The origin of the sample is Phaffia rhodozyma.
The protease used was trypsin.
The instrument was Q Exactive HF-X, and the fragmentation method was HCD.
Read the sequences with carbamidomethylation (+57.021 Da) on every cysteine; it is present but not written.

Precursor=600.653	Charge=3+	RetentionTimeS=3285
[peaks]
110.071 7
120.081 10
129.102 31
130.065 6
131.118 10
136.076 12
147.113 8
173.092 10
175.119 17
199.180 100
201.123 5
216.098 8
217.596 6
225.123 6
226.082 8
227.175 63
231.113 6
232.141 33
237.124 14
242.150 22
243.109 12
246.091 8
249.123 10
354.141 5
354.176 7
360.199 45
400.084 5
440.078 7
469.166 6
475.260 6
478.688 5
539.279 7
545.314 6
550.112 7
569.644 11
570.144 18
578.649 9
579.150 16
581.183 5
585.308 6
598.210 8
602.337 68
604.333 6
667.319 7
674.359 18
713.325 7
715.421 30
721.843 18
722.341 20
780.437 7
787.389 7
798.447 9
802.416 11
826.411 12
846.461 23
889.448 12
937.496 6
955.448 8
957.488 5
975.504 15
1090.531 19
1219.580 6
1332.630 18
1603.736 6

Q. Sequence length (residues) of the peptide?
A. Its length is 14 residues.

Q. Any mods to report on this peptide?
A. Yep: a diglycine remnant of ubiquitin on K11.

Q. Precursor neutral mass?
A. The value is 1798.937 Da, the product of (m/z − 1.00728) and 3.

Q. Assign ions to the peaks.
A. 175.12: y1+, 232.14: y2+, 360.20: y3+, 602.34: y4+, 715.42: y5+, 846.46: y6+, 975.50: y7+, 1090.53: y8+, 1332.63: y10+, 787.39: y12++, 227.18: b2+, 585.31: y4-NH3+, 957.49: y7-H2O+, 721.84: y11-H2O++, 722.34: y11-NH3++, 199.18: a2+, 242.15: int(IQ), 243.11: int(QN)

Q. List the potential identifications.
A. LLIQNQDEMIK[GG]QGR
Certainty: 0.99